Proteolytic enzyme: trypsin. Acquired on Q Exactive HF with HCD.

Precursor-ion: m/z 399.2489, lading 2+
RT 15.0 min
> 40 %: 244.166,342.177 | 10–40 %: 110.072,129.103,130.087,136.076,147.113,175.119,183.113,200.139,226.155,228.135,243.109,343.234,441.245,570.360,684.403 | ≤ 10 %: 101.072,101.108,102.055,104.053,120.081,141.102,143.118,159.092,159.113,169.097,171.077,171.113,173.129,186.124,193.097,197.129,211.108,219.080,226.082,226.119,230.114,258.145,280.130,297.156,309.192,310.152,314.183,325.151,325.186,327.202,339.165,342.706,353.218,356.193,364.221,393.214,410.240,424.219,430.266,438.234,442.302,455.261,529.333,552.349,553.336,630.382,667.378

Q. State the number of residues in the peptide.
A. The peptide has 7 residues.

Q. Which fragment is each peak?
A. Q immonium = 101.072, K immonium = 101.108, y1-H2O = 129.103, y1-NH3 = 130.087, y1 = 147.113, int VP = 197.129, a2 = 200.139, b2-NH3 = 211.108, y2-H2O = 226.155, b2 = 228.135, int NQ = 243.109, y2 = 244.166, int QVV = 327.202, b3-NH3 = 339.165, int NQV = 342.177, y6²⁺ = 342.706, y3 = 343.234, b3 = 356.193, b4-NH3 = 438.234, int NQVV = 441.245, y4 = 442.302, b4 = 455.261, y5-NH3 = 553.336, y5 = 570.360, y6-NH3 = 667.378, y6 = 684.403

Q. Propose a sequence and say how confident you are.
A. INQVVPK
Assignment confidence: secure, 99%
Alternatives: none in contention

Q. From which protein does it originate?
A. Neprilysin-like (LOC116290885, A0A6P8HBR9, Actinia tenebrosa), residues 203 to 209.